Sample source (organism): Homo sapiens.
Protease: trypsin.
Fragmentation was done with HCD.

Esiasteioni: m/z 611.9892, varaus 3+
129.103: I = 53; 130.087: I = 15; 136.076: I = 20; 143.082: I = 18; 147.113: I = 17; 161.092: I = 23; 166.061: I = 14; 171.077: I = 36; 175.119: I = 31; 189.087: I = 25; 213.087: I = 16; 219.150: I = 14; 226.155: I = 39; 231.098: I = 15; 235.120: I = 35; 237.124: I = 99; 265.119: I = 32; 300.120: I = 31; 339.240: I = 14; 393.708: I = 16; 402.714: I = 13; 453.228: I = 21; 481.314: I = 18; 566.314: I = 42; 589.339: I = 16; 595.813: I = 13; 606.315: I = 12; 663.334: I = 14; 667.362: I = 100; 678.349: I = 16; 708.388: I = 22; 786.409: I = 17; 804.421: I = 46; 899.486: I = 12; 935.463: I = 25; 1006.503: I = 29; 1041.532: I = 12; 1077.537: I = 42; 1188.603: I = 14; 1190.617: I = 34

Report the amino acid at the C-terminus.
Arginine, R.

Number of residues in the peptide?
16 amino acid residues.

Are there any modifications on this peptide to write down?
None.

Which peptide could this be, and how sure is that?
{"STETPKLAAMHTLFMR": 0.90}

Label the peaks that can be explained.
* 143.08 = int AA
* 161.09 = a_2
* 171.08 = b_2-H2O
* 175.12 = y_1
* 189.09 = b_2
* 213.09 = int TE-H2O
* 226.16 = int PK
* 231.10 = int TE
* 300.12 = b_3-H2O
* 339.24 = int PKL
* 393.71 = y_6-H2O++
* 402.71 = y_6++
* 453.23 = y_3
* 481.31 = int PKLAA
* 566.31 = y_4
* 595.81 = y_10++
* 606.32 = parent-NH3+++
* 667.36 = y_5
* 708.39 = y_12++
* 786.41 = y_6-H2O
* 804.42 = y_6
* 899.49 = b_9
* 935.46 = y_7
* 1006.50 = y_8
* 1077.54 = y_9
* 1190.62 = y_10